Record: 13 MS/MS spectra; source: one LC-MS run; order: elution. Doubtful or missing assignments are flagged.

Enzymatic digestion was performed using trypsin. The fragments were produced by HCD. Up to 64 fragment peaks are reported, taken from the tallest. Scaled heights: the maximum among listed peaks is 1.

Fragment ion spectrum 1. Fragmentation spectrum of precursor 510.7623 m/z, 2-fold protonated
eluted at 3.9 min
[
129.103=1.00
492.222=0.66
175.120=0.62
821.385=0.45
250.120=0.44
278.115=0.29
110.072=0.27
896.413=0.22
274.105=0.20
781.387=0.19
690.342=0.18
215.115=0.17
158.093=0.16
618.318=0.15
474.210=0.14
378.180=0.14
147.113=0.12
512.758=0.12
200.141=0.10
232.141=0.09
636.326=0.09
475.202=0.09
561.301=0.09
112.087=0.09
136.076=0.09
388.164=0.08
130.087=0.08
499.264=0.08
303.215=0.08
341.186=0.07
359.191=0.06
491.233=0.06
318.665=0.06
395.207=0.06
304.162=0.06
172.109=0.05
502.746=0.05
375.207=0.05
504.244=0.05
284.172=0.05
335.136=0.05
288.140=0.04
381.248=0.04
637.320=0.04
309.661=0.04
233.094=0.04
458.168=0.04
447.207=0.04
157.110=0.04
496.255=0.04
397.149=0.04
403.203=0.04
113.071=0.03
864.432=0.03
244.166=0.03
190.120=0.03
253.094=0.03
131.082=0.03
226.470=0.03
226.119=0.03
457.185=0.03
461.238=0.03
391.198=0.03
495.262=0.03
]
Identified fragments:
175.120 y1 +R
303.215 y2 +K
561.301 y4 +EE
690.342 y5 +E
821.385 y6 +M
200.141 b2 +AK
157.110 y1-H2O
158.093 y1-NH3
112.087 imm. R-NH3
Leading candidate: AKMEEEKR
Confidence in the match: 80%
Probable co-eluting peptide: TGDIHSAGHK [z=2] - y1 147.113, b3 274.105, y2 284.172, y5 499.264, y6 636.326, y8 864.432

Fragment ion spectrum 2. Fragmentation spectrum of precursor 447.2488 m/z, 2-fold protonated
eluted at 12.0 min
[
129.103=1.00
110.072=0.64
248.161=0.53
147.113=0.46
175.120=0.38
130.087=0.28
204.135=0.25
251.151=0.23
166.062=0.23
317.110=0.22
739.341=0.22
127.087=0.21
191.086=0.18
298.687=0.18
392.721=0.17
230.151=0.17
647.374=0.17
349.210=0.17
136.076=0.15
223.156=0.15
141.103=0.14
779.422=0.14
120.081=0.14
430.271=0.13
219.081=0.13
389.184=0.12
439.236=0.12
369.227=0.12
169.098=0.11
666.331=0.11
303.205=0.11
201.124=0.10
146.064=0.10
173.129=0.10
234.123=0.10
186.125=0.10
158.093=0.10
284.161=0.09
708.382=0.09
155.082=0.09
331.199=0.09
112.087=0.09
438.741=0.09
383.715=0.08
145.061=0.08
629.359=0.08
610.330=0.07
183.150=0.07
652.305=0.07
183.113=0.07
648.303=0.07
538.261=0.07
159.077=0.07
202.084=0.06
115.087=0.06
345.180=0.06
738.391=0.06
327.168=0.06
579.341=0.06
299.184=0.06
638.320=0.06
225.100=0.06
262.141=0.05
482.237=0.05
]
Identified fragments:
147.113 y1 +K
666.331 y5
129.103 y1-H2O
130.087 y1-NH3
389.184 y3-NH3
438.741 parent-NH3²⁺
136.076 imm. Y
Leading candidate: KVPYQMK
Confidence in the match: 40%

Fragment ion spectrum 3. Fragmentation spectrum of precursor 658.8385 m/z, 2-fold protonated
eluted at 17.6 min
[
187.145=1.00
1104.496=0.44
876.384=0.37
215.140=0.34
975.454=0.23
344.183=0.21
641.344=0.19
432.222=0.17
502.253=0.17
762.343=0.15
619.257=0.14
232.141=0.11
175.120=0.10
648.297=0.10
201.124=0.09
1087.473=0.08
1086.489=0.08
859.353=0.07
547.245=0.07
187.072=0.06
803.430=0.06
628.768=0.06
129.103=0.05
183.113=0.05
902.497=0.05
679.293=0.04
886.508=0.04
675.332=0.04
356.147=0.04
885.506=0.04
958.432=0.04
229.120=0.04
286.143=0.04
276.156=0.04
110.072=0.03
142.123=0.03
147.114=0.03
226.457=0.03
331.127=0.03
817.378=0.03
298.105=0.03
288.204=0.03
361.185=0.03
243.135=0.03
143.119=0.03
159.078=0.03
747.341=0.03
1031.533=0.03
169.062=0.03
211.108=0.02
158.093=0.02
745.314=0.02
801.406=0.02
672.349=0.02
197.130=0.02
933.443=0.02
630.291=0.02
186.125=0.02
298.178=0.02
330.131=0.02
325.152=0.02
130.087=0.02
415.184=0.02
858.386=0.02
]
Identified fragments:
175.120 y1 +R
288.204 y2 +I
675.332 y5 +EEE
803.430 y6 +K
902.497 y7 +V
1031.533 y8 +E
187.072 b2 +GE
286.143 b3 +V
415.184 b4 +E
158.093 y1-NH3
169.062 b2-H2O
159.078 a2
Leading candidate: GEVEVKEEEIR
Confidence in the match: 90%
Probable co-eluting peptide: TIEVNNTDAEGR [z=2] - b2 215.140, y2 232.141, b3 344.183, y3 361.185, y4 432.222, y5 547.245, y6 648.297, y7 762.343, y8 876.384, y9 975.454, y10 1104.496

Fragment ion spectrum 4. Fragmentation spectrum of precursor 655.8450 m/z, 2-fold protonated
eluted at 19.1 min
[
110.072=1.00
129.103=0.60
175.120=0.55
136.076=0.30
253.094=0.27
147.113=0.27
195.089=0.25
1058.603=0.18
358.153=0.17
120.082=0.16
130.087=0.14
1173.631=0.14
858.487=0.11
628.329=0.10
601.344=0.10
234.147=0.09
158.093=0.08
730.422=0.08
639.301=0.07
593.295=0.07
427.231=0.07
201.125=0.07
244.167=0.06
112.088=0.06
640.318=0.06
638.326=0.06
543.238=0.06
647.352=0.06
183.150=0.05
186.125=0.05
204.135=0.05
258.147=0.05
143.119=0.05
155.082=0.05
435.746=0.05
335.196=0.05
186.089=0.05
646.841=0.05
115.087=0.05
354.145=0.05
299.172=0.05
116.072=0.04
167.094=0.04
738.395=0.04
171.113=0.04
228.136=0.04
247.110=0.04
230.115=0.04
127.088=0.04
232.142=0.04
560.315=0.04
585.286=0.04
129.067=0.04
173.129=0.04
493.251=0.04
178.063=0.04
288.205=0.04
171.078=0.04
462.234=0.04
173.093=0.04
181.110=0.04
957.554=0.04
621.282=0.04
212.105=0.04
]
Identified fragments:
175.120 y1 +R
560.315 y5
730.422 y7 +AV
858.487 y8 +Q
957.554 y9 +V
1058.603 y10 +T
1173.631 y11 +D
253.094 b2 +HD
354.145 b3 +T
158.093 y1-NH3
646.841 parent-H2O²⁺
258.147 int LGS
299.172 int VQA
427.231 int QAVQ
110.072 imm. H
112.088 imm. R-NH3
Leading candidate: HDTVQAVQLGSR
Confidence in the match: 95%

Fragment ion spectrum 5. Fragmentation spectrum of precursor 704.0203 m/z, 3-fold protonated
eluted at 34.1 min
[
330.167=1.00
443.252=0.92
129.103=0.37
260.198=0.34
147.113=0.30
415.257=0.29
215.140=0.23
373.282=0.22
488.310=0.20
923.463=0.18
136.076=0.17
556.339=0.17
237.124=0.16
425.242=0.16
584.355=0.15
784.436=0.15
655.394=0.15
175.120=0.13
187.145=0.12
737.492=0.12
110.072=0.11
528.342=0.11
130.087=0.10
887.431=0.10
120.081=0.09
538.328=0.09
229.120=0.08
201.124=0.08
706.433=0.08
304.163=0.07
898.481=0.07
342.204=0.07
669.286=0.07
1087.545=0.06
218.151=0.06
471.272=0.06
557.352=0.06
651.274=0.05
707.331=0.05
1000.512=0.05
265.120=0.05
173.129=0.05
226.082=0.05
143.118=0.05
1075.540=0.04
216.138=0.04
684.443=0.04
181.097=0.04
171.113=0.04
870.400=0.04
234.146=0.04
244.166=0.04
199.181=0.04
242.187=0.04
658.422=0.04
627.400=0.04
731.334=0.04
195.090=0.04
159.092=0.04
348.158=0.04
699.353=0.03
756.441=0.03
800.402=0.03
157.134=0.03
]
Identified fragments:
175.120 y1 +R
923.463 y9
699.353 y14²⁺
265.120 b2 +TY
348.158 b3-H2O
237.124 a2
120.081 imm. F
136.076 imm. Y
Leading candidate: TYTVTFTASSKPSGTTSFAR
Confidence in the match: 40%

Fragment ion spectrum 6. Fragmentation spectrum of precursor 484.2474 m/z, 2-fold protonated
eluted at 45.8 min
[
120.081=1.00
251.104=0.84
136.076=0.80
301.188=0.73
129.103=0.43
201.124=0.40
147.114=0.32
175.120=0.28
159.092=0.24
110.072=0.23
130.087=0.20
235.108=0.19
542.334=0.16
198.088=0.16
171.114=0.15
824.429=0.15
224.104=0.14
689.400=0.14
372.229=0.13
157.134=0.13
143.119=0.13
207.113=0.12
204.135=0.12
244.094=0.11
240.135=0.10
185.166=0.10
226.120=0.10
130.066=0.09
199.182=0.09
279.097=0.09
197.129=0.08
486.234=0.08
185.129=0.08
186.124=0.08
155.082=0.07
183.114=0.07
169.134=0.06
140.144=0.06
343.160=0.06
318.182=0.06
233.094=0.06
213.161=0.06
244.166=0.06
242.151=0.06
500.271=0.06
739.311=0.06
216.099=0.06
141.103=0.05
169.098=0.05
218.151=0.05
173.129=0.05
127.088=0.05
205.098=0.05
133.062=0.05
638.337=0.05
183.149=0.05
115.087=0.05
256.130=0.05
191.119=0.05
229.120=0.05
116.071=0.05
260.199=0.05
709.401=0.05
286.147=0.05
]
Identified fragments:
147.114 y1 +K
204.135 y2 +G
301.188 y3 +P
372.229 y4 +A
542.334 y6 +GL
689.400 y7 +F
279.097 b2 +DY
129.103 y1-H2O
130.087 y1-NH3
186.124 y2-H2O
251.104 a2
127.088 int PG-CO
141.103 int AP-CO
143.119 int GL-CO
155.082 int PG
157.134 int LA-CO
169.098 int AP
171.114 int GL
185.129 int LA
205.098 int FG
226.120 int APG
242.151 int GLA
318.182 int FGL
120.081 imm. F
136.076 imm. Y
Leading candidate: DYFGLAPGK
Confidence in the match: 95%

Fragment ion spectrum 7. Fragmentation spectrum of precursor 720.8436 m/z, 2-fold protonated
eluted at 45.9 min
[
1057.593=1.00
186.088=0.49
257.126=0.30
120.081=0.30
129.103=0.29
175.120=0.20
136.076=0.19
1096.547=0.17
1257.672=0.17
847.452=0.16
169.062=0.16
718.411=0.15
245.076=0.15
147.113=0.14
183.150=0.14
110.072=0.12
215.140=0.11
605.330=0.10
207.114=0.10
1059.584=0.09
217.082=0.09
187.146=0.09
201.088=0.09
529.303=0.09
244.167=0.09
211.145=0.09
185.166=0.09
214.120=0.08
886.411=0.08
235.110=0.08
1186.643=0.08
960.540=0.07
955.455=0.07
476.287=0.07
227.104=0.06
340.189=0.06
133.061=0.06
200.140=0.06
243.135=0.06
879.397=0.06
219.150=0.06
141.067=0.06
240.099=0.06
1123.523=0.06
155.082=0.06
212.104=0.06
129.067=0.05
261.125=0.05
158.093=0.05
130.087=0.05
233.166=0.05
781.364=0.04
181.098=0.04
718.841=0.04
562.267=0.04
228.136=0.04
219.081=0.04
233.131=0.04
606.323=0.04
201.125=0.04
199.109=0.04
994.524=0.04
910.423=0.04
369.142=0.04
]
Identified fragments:
175.120 y1 +R
476.287 y4 +SLT
605.330 y5 +E
718.411 y6 +I
994.524 y8 +EF
219.081 b2 +MS
158.093 y1-NH3
120.081 imm. F
Leading candidate: MSGNGEFIESLTR
Confidence in the match: 90%

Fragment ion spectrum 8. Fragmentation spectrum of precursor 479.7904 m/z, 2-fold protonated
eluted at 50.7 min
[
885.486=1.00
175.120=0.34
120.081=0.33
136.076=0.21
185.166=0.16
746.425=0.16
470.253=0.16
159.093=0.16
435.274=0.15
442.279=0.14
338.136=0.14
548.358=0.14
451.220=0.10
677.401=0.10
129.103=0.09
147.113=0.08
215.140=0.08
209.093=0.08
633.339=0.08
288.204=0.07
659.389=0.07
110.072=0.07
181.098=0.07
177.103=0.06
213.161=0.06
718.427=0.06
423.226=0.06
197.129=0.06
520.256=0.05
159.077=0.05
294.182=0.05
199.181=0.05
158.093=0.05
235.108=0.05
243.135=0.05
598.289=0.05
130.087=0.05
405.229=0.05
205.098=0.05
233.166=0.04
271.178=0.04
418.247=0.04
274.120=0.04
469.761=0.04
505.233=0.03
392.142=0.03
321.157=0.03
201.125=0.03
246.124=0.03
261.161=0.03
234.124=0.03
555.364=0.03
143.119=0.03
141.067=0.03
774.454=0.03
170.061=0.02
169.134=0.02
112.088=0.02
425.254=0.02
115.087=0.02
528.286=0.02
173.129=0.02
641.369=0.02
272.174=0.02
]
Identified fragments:
175.120 y1 +R
405.229 y3 +MV
520.256 y4 +D
633.339 y5 +I
746.425 y6 +I
213.161 b2 +VI
158.093 y1-NH3
185.166 a2
112.088 imm. R-NH3
Leading candidate: VIIIDMVR
Confidence in the match: 90%

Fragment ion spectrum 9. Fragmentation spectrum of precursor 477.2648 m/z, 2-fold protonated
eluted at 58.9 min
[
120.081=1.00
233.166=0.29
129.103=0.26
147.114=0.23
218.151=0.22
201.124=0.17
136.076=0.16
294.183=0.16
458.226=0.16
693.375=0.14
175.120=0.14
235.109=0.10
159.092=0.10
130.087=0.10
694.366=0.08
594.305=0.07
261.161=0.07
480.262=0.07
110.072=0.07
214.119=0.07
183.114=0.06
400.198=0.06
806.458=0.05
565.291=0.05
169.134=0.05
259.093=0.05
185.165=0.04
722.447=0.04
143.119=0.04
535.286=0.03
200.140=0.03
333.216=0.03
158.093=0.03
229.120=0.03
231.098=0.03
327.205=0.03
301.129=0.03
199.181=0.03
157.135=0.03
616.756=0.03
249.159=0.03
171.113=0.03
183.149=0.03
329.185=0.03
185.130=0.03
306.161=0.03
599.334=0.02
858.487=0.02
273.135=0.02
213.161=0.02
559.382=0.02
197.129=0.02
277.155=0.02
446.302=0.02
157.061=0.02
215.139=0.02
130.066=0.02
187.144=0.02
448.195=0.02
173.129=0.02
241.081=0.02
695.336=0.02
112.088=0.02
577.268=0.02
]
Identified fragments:
147.114 y1 +K
294.183 y2 +F
480.262 y3 +W
594.305 y4 +N
693.375 y5 +V
806.458 y6 +L
261.161 b2 +FL
129.103 y1-H2O
130.087 y1-NH3
277.155 y2-NH3
233.166 a2
185.165 int LV-CO
213.161 int LV
214.119 int VN
273.135 int NW-CO
301.129 int NW
327.205 int LVN
400.198 int VNW
120.081 imm. F
159.092 imm. W
Leading candidate: FLVNWFK
Confidence in the match: 98%

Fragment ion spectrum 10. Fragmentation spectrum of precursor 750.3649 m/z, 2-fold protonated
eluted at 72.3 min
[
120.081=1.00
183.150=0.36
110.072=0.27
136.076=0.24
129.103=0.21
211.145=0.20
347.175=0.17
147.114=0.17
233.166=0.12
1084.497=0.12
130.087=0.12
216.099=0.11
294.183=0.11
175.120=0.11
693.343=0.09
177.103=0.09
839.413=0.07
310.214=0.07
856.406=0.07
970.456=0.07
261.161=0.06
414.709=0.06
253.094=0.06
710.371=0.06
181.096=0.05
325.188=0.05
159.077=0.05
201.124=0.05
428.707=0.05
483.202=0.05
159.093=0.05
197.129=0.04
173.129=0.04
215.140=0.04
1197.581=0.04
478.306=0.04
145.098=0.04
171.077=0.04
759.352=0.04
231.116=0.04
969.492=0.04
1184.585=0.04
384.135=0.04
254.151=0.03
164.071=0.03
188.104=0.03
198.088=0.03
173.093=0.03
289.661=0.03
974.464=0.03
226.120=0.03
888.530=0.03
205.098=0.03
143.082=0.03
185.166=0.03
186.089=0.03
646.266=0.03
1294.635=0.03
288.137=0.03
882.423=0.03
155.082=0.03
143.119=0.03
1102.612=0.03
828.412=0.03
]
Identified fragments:
175.120 y1 +R
710.371 y6
839.413 y7 +E
970.456 y8 +M
1084.497 y9 +N
1197.581 y10 +L
1294.635 y11 +P
205.098 b2 +GF
693.343 y6-NH3
347.175 y6-NH3²⁺
177.103 a2
325.188 int PLN
120.081 imm. F
Leading candidate: GFPLNMESIMFGR selected as M+1
Confidence in the match: 90%

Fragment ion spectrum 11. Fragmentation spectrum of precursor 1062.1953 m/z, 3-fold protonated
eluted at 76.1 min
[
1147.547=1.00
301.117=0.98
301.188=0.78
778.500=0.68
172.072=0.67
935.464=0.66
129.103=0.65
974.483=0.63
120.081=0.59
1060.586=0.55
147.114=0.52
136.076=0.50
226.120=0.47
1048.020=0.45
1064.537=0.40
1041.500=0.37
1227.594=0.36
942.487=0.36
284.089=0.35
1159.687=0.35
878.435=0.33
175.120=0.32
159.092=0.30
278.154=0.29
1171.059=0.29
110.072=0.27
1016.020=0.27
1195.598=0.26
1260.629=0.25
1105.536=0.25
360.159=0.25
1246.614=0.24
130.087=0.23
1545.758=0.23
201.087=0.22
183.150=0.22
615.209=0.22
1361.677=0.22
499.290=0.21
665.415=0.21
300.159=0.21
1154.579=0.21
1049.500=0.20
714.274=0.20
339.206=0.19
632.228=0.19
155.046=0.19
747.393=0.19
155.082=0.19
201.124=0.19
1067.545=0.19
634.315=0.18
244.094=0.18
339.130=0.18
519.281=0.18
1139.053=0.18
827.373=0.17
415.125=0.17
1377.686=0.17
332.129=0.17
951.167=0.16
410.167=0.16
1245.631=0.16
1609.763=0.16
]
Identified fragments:
147.114 y1 +K
519.281 y5
634.315 y6 +D
747.393 y7 +L
878.435 y8 +M
1041.500 y9 +Y
1154.579 y10 +L
1260.629 y22²⁺
665.415 b7
778.500 b8 +L
942.487 b18²⁺
1016.020 b19²⁺ +F
129.103 y1-H2O
130.087 y1-NH3
360.159 int MLD
120.081 imm. F
136.076 imm. Y
Leading candidate: LAGRPAVLPSNNLSYSENFLYMLDSLGDK
Confidence in the match: 90%

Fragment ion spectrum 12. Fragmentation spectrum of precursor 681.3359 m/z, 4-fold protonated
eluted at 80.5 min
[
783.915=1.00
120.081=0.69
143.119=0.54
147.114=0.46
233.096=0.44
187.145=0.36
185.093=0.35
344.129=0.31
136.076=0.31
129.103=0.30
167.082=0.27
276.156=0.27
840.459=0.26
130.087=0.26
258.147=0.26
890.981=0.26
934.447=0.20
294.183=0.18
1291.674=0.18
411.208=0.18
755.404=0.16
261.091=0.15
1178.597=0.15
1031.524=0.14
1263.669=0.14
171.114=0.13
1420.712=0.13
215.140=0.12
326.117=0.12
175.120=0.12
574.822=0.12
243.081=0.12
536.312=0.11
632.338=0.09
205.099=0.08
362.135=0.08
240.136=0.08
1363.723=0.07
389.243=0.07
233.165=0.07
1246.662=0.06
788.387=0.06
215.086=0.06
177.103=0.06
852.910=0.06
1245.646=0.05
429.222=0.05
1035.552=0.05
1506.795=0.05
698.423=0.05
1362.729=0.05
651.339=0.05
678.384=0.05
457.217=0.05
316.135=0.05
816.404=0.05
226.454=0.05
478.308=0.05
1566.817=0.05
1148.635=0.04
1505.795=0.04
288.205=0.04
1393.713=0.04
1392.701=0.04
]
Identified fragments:
175.120 y1 +R
1035.552 y8
1148.635 y9 +L
574.822 y9²⁺
1263.669 y10 +D
632.338 y10²⁺
1245.646 y10-H2O
1246.662 y10-NH3
120.081 imm. F
Leading candidate: (ac)-MGSEEESTVKEPLDLIRLSFDER
Confidence in the match: 40%

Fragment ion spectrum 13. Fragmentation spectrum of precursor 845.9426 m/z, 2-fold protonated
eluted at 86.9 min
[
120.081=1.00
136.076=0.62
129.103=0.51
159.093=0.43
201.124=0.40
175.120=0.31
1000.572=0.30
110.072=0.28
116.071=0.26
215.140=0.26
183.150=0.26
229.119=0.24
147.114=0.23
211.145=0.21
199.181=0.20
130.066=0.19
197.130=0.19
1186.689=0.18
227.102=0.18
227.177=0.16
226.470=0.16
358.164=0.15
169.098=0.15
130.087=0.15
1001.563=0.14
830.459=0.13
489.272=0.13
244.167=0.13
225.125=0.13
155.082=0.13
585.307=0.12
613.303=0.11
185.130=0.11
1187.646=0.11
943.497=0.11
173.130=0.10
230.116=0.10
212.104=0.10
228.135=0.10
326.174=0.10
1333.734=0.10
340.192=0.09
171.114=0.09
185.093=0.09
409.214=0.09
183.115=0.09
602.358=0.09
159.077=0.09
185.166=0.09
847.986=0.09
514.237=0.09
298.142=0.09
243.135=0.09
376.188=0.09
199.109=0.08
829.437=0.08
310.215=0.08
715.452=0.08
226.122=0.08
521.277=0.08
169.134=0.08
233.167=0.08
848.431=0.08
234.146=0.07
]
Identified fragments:
175.120 y1 +R
602.358 y5
715.452 y6 +L
830.459 y7 +D
1000.572 y9 +GI
1333.734 y11 +FW
229.119 b2 +DI
358.164 b3 +E
201.124 a2
120.081 imm. F
159.093 imm. W
Leading candidate: DIEFWGIDLQSIVR
Confidence in the match: 80%